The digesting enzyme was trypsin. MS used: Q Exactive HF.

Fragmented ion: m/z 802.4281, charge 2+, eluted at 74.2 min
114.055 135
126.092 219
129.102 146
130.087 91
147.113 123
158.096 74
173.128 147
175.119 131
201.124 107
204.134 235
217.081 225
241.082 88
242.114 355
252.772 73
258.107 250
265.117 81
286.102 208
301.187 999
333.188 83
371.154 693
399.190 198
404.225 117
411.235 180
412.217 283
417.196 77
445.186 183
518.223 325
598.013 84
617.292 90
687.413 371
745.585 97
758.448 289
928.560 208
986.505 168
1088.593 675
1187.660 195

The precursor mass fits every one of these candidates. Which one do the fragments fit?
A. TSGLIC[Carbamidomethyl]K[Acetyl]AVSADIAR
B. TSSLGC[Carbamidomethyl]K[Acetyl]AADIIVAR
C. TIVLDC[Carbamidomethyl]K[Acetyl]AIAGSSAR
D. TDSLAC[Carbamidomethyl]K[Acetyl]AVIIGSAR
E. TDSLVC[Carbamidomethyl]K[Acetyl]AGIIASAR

It's E: TDSLVC[Carbamidomethyl]K[Acetyl]AGIIASAR.

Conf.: 99%
Fragment ions: 175.12 = y(1), 333.19 = y(3), 404.23 = y(4), 687.41 = y(7), 758.45 = y(8), 928.56 = y(9), 1088.59 = y(10), 1187.66 = y(11), 217.08 = b(2), 417.20 = b(4), 286.10 = b(3)-H2O, 399.19 = b(4)-H2O, 126.09 = imm. K(ac)-NH3